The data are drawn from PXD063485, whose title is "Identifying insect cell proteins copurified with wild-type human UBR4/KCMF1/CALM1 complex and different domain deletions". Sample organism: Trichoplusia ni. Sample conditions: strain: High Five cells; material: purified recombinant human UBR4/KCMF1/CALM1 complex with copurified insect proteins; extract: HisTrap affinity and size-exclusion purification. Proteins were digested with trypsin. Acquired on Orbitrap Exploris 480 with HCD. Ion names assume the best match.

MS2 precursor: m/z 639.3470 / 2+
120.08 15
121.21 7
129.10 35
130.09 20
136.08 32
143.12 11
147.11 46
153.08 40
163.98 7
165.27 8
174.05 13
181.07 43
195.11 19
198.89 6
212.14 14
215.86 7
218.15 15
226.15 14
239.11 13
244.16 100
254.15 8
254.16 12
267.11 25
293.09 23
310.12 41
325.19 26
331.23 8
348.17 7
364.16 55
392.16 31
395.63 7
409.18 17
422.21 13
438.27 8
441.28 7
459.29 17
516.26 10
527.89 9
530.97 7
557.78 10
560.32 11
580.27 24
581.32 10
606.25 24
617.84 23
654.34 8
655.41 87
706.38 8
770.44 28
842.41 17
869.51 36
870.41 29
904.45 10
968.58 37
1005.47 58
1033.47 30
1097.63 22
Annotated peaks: 147.11: y1 +K; 218.15: y2 +A; 331.23: y3 +L; 459.29: y4 +Q; 655.41: y6 +PV; 770.44: y7 +D; 869.51: y8 +V; 968.58: y9 +V; 1097.63: y10 +E; 181.07: b1 +[+43.0058]-H; 310.12: b2 +E; 409.18: b3 +V; 129.10: y1-H2O; 130.09: y1-NH3; 441.28: y4-H2O; 557.78: b10-NH3++; 153.08: a1; 325.19: int. PVQ; 438.27: int. PVQL
Leading candidate: [+43.0058]-HEVVDPVQLAK
Certainty: 90%
Modifications: carbamylation on the N-terminus
Formula: C56H92N16O18
Calculated monoisotopic mass: 1276.6776 Da
Precursor mass error: +1.5 ppm
Explained intensity: 43%
Observed mass: 1276.679 Da
Residues the ladder does not order: P6-V7